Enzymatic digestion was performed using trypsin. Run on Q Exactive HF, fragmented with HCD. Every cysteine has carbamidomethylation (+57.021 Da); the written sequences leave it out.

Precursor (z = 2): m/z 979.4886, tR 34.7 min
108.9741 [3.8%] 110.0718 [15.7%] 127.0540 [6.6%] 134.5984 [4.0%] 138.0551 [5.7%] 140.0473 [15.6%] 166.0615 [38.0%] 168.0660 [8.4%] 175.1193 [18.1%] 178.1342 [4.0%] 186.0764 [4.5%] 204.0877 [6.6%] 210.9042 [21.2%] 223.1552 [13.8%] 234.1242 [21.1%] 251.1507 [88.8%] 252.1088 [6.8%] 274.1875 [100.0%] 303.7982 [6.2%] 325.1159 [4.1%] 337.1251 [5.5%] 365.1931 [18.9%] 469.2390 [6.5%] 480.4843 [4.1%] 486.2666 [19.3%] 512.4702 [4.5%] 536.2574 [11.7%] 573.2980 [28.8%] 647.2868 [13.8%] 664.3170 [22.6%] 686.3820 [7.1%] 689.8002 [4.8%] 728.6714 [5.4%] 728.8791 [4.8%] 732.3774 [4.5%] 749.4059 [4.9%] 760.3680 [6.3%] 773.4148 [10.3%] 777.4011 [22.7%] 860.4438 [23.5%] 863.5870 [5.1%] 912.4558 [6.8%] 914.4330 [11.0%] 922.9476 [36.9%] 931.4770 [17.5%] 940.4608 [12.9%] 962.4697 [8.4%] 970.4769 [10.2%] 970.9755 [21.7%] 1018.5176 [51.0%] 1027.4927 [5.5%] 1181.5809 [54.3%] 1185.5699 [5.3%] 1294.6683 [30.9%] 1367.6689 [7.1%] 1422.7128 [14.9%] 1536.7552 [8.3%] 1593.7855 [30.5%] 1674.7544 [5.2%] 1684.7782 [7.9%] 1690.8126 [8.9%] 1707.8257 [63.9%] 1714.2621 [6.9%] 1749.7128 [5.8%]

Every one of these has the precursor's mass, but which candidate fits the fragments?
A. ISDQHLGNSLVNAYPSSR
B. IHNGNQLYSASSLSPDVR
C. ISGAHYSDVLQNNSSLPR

B.

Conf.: 99%
Peak annotations:
y_1	175.12
y_2	274.19
y_4	486.27
y_5	573.30
y_6	686.38
y_7	773.41
y_8	860.44
y_9	931.48
y_10	1018.52
y_11	1181.58
y_12	1294.67
y_13	1422.71
y_14	1536.76
y_15	1593.79
y_16	1707.83
y_17^2+	922.95
b_2	251.15
b_3	365.19
b_5	536.26
b_6	664.32
b_7	777.40
b_8	940.46
b_9	1027.49
b_11	1185.57
b_16	1684.78
y_4-NH3	469.24
y_16-NH3	1690.81
y_17-NH3^2+	914.43
b_6-NH3	647.29
b_7-NH3	760.37
b_13-H2O	1367.67
a_2	223.16
a_7	749.41
parent-H2O^2+	970.48
parent-NH3^2+	970.98
int. HN	252.11
imm H	110.07